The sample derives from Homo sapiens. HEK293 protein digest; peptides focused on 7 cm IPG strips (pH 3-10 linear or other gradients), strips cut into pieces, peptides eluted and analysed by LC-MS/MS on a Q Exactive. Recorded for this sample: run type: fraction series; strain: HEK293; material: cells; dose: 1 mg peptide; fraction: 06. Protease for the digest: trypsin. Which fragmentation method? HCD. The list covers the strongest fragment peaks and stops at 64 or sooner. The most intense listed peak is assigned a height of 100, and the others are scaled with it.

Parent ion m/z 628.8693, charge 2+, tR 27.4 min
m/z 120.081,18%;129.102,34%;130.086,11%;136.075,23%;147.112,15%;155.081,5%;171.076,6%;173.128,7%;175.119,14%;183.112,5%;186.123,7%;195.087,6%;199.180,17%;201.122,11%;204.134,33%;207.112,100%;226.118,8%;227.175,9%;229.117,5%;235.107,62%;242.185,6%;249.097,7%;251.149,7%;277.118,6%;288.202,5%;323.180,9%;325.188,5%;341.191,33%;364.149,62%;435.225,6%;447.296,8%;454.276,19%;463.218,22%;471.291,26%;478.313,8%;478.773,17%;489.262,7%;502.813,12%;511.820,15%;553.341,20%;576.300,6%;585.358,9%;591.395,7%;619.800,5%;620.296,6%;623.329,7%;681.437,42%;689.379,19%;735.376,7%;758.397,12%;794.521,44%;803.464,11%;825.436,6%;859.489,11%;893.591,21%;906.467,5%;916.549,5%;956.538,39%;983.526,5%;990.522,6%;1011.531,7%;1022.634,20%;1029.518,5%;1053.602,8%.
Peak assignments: 147.11 is y1 | 204.13 is y2 | 341.19 is y3 | 454.28 is y4 | 553.34 is y5 | 681.44 is y6 | 794.52 is y7 | 893.59 is y8 | 447.30 is y8²⁺ | 1022.63 is y9 | 511.82 is y9²⁺ | 585.36 is y10²⁺ | 235.11 is b2 | 364.15 is b3 | 463.22 is b4 | 576.30 is b5 | 803.46 is b7 | 916.55 is b8 | 1053.60 is b9 | 129.10 is y1-H2O | 130.09 is y1-NH3 | 186.12 is y2-H2O | 323.18 is y3-H2O | 502.81 is y9-H2O²⁺ | 207.11 is a2 | 435.23 is a4 | 195.09 is int. HG | 201.12 is int. EV-CO | 229.12 is int. EV | 242.19 is int. IK | 251.15 is int. IH | 277.12 is int. FE | 478.31 is int. KVIH | 120.08 is F immonium
Likeliest peptide: SFEVIKVIHGK [high]
Formula: C59H97N15O15
Calculated monoisotopic mass: 1255.7289 Da
Mass error: -3.8 ppm
Matched intensity: 70%
Protein: GTP-binding protein Rheb (RHEB, Q15382)
Protein's organism: Homo sapiens
Precursor neutral mass: 1255.724 Da
Order taken from the database: none